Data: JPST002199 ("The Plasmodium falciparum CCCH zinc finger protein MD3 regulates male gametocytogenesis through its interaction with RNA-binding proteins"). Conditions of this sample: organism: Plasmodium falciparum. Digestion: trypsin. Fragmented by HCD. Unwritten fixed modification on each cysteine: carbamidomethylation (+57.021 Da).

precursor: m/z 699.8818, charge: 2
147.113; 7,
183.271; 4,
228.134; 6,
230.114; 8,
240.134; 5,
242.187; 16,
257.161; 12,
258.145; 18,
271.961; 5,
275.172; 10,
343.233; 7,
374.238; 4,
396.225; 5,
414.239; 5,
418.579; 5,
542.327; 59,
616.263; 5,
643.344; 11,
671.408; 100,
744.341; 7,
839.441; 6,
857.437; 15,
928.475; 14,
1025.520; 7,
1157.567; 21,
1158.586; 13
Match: IKTQGDVDPAVQK [secure]
Formula: C60H103N17O21
Precursor mass error: -1.7 ppm
Explained intensity: 60%
Backbone bonds with an ion: 8 of 12
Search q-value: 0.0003
Observed mass: 1397.749 Da
Assignments:
147.113 → y1+
275.172 → y2+
374.238 → y3+
542.327 → y5+
928.475 → y9+
1157.567 → y11+
242.187 → b2+
343.233 → b3+
643.344 → b6+
857.437 → b8+
1025.520 → b10+
257.161 → y2-H2O+
258.145 → y2-NH3+
839.441 → b8-H2O+
228.134 → int VQ
230.114 → int TQ
396.225 → int PAVQ